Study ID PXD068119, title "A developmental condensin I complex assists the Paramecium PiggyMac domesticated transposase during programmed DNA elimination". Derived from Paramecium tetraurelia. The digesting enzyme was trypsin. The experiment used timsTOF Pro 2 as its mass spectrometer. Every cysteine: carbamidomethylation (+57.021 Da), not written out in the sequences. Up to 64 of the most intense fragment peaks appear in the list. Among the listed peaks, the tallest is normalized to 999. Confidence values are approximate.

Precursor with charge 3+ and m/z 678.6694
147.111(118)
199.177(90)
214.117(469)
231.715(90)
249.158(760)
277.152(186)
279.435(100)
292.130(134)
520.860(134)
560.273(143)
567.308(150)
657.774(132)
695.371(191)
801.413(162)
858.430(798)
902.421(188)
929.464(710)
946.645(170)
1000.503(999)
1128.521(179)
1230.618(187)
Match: YIAANGSQTQAAYQYTGVK, 90%
Chemical formula: C90H136N24O30 | Monoisotopic mass: 2032.9854 Da | Matched intensity: 64% | Backbone bonds with an ion: 7 of 18 | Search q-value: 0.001 | Precursor neutral mass: 2032.986 Da | Order taken from the database: Y1-I2, A3-Q10, Y15-V18
Interpreted peaks:
147.111(118) <y1>
199.177(90) <unknown>
214.117(469) <unknown>
231.715(90) <unknown>
249.158(760) <a2>
277.152(186) <b2>
279.435(100) <unknown>
292.130(134) <unknown>
520.860(134) <unknown>
560.273(143) <unknown>
567.308(150) <y5>
657.774(132) <unknown>
695.371(191) <y6>
801.413(162) <unknown>
858.430(798) <y7>
902.421(188) <unknown>
929.464(710) <y8>
946.645(170) <unknown>
1000.503(999) <y9>
1128.521(179) <unknown>
1230.618(187) <unknown>